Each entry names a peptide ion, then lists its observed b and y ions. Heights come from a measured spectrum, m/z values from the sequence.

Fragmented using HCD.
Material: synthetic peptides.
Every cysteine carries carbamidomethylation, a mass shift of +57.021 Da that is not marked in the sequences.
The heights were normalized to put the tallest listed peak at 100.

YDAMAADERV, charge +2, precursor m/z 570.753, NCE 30
118.086	3	y1
274.187	6	y2
279.098	86	b2
350.135	81	b3
396.189	2	y7++
403.230	42	y3
481.175	4	b4
518.257	17	y4
552.212	2	b5
589.294	45	y5
660.331	100	y6
791.372	47	y7
862.409	66	y8
977.436	26	y9

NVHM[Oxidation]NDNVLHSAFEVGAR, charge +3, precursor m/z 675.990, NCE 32
175.119	26	y1
214.119	9	b2
351.178	19	b3
402.246	20	y4
421.167	11	b7++
487.246	46	y9++
531.289	12	y5
543.788	13	y10++
595.772	9	b10++
639.288	5	b11++
650.344	6	y12++
678.357	62	y6
707.857	7	y13++
727.283	12	b6
749.394	40	y7
764.879	14	y14++
836.426	100	y8
838.396	32	y15++
841.326	16	b7
906.926	23	y16++
940.394	24	b8
973.485	59	y9
1053.478	15	b9
1086.569	14	y10

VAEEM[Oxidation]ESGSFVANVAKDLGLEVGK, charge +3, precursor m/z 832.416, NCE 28
147.113	9	y1
171.113	57	b2
204.134	22	y2
300.155	29	b3
303.203	19	y3
429.198	17	b4
432.245	12	y4
479.782	3	y9++
515.301	8	y10++
545.329	5	y5
564.835	5	y11++
576.233	11	b5
602.351	14	y6
621.856	9	y12++
657.375	26	y13++
705.276	10	b6
706.909	16	y14++
715.435	10	y7
780.443	17	y15++
823.959	24	y16++
830.462	14	y8
852.470	77	y17++
895.986	100	y18++
958.557	13	y9
960.507	91	y19++
1029.594	18	y10
1034.025	56	y20++
1098.546	40	y21++
1128.662	5	y11
1163.068	22	y22++
1198.586	5	y23++
1242.705	7	y12
1313.742	6	y13

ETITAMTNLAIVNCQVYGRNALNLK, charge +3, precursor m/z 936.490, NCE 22
147.113	4	y1
231.098	17	b2
244.166	5	y4++
344.182	10	b3
445.229	13	b4
516.266	12	b5
647.307	8	b6
775.399	20	y13++
824.933	23	y14++
881.475	30	y15++
916.994	56	y16++
973.536	25	y17++
975.482	7	b9
1030.557	39	y18++
1081.081	100	y19++
1146.601	91	y20++
1182.120	54	y21++
1232.644	72	y22++
1289.186	15	y23++

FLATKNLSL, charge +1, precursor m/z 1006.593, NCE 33
219.134	3	y2
261.160	47	b2
332.197	39	b3
433.245	35	b4
561.340	20	b5
574.356	39	y5
675.382	100	b6
746.441	15	y7
788.466	73	b7
875.499	22	b8

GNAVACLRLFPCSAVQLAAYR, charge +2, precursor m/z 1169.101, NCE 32
172.072	9	b2
175.119	86	y1
243.109	49	b3
338.182	11	y2
342.177	14	b4
409.219	14	y3
480.257	14	y4
573.245	5	b6
593.341	8	y5
721.399	13	y6
759.371	11	b14++
808.905	11	b15++
820.468	7	y7
842.430	29	b8
872.935	10	b16++
882.983	6	y15++
891.505	5	y8
929.477	11	b17++
955.514	11	b9
978.537	8	y9
998.516	6	y17++
1083.569	8	y19++
1102.583	54	b10
1138.567	14	y10
1235.620	100	y11
1382.688	49	y12
1446.698	6	b13
1495.773	35	y13
1517.735	9	b14
1616.804	13	b15
1857.946	7	b17

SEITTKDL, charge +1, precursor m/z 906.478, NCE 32
217.082	100	b2
330.166	61	b3
375.224	90	y3
431.214	49	b4
476.271	58	y4
532.261	15	b5
577.319	54	y5
690.403	19	y6
775.383	86	b7

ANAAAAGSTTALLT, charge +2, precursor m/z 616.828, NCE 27
120.066	57	y1
186.087	73	b2
233.150	97	y2
257.124	100	b3
328.162	67	b4
346.234	5	y3
399.199	46	b5
417.271	3	y4
470.236	37	b6
527.257	6	b7
614.289	8	b8
834.457	9	y9
887.422	65	b11
905.494	4	y10
1000.506	53	b12
1113.590	5	b13